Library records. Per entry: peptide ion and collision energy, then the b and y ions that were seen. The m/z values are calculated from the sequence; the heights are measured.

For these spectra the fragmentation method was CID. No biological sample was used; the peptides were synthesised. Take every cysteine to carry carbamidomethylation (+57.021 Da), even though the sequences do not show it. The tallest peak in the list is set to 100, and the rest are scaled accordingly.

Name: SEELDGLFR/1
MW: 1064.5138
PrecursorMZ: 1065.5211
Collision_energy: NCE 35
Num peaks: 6
492.293 100 y4
607.320 2 y5
631.257 1 b6
720.404 20 y6
744.341 2 b7
849.446 28 y7

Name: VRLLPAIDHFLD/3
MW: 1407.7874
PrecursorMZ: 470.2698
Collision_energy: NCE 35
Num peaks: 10
290.202 2 b5²⁺
325.721 4 b6²⁺
380.187 3 y6²⁺
382.263 3 b7²⁺
482.345 2 b4
581.840 5 b10²⁺
638.382 100 b11²⁺
646.283 3 y5
650.435 3 b6
759.367 2 y6

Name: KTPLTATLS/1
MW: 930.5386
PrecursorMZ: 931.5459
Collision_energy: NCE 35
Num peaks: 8
440.287 3 b4
492.266 1 y5
541.334 2 b5
612.372 8 b6
702.403 41 y7
713.419 15 b7
803.451 8 y8
826.503 100 b8

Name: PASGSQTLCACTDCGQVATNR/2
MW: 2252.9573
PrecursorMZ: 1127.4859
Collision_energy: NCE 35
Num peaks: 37
390.210 8 y3
400.183 2 b5
461.247 27 y4
528.241 9 b6
560.315 20 y5
561.254 1 y10²⁺
629.289 4 b7
688.374 4 y6
742.373 8 b8
745.395 21 y7
756.803 2 y13²⁺
902.404 10 b9
905.426 94 y8
927.898 2 y16²⁺
973.441 10 b10
999.925 3 y18²⁺
1020.453 26 y9
1043.441 11 y19²⁺
1078.959 2 y20²⁺
1121.500 4 y10
1133.471 2 b11
1234.519 3 b12
1281.531 56 y11
1349.546 42 b13
1352.568 65 y12
1509.577 6 b14
1512.599 100 y13
1566.598 2 b15
1625.683 29 y14
1694.657 6 b16
1726.731 23 y15
1793.725 18 b17
1854.789 4 y16
1864.762 7 b18
1941.821 4 y17
1965.810 4 b19
1998.843 2 y18

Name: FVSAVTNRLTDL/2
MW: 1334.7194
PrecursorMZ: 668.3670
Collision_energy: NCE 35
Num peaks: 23
247.144 28 b2
334.176 5 b3
348.177 17 y3
405.213 10 b4
438.240 3 b8²⁺
461.261 10 y4
466.264 2 y8²⁺
494.782 10 b9²⁺
504.282 22 b5
545.299 48 y10²⁺
594.833 9 y11²⁺
602.820 81 b11²⁺
605.329 7 b6
617.362 7 y5
719.372 2 b7
731.405 19 y6
832.452 74 y7
875.473 23 b8
931.521 26 y8
988.557 52 b9
1002.558 11 y9
1089.605 100 b10
1204.632 4 b11

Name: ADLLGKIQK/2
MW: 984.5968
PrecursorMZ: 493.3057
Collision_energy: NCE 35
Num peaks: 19
147.113 3 y1
187.071 3 b2
275.171 3 y2
299.682 2 b6²⁺
300.155 39 b3
343.732 6 y6²⁺
388.255 10 y3
400.274 100 y7²⁺
413.239 7 b4
420.253 1 b8²⁺
457.787 21 y8²⁺
470.261 3 b5
516.350 5 y4
573.372 97 y5
598.356 3 b6
686.456 46 y6
711.440 7 b7
799.540 8 y7
839.499 11 b8

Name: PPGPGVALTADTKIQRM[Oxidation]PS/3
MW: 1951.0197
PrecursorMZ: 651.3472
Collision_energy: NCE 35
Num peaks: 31
203.103 8 y2
350.138 3 y3
374.195 5 y6²⁺
406.208 8 b5
438.242 8 y7²⁺
488.766 76 y8²⁺
505.277 11 b6
506.239 16 y4
546.279 19 y9²⁺
576.314 16 b7
581.798 8 y10²⁺
603.330 5 b13²⁺
632.322 35 y11²⁺
634.298 57 y5
659.872 11 b14²⁺
689.398 22 b8
724.382 19 y13²⁺
747.382 65 y6
773.917 8 y14²⁺
790.446 8 b9
802.427 30 y15²⁺
850.954 11 y16²⁺
861.483 11 b10
875.477 68 y7
879.464 32 y17²⁺
923.996 5 b18²⁺
927.991 30 y18²⁺
976.524 100 y8
1077.557 14 b12
1091.551 5 y9
1205.652 5 b13

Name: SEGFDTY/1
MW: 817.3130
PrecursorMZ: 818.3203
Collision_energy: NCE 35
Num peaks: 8
274.103 7 b3
283.129 3 y2
398.156 4 y3
421.172 38 b4
536.199 54 b5
545.224 5 y4
602.246 33 y5
637.246 100 b6

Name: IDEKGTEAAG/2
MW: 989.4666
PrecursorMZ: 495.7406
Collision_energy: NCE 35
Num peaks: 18
147.076 3 y2
218.114 3 y3
229.118 8 b2
347.156 3 y4
358.161 4 b3
387.187 1 b7²⁺
422.706 26 b8²⁺
448.204 2 y5
458.225 100 b9²⁺
486.256 22 b4
505.225 1 y6
543.277 4 b5
633.320 4 y7
644.325 4 b6
762.363 17 y8
773.368 9 b7
844.405 30 b8
877.390 7 y9

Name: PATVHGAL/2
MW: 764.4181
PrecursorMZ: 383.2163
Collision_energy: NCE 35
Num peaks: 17
132.102 13 y1
169.097 18 b2
203.139 7 y2
248.648 1 y5²⁺
253.640 18 b5²⁺
260.160 10 y3
270.145 5 b3
282.150 46 b6²⁺
317.669 100 b7²⁺
369.213 5 b4
397.219 13 y4
496.288 5 y5
506.272 27 b5
563.294 6 b6
597.336 48 y6
634.331 14 b7
668.373 22 y7

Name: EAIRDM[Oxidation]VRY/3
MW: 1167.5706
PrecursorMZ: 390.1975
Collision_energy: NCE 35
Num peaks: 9
182.081 3 y1
219.129 1 y3²⁺
292.647 3 y4²⁺
338.182 10 y2
350.160 10 y5²⁺
428.211 100 y6²⁺
437.251 19 y3
484.753 14 y7²⁺
699.313 6 y5

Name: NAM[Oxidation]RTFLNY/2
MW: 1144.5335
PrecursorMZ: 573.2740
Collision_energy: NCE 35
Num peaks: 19
182.081 4 y1
186.087 2 b2
295.639 2 b5²⁺
296.124 27 y2
333.123 2 b3
369.174 1 b6²⁺
409.208 12 y3
425.716 7 b7²⁺
482.737 100 b8²⁺
489.224 6 b4
516.253 5 y8²⁺
556.277 32 y4
590.271 9 b5
657.324 3 y5
737.340 24 b6
813.425 5 y6
850.424 62 b7
960.461 9 y7
964.467 10 b8

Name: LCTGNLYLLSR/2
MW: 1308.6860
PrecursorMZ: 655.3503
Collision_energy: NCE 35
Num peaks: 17
262.151 17 y2
274.122 24 b2
375.235 26 y3
432.191 1 b4
488.319 29 y4
518.793 1 y9²⁺
546.234 4 b5
598.808 25 y10²⁺
651.382 8 y5
764.466 15 y6
822.381 4 b7
878.509 9 y7
935.466 33 b8
1036.579 100 y9
1048.550 7 b9
1135.582 2 b10
1196.609 1 y10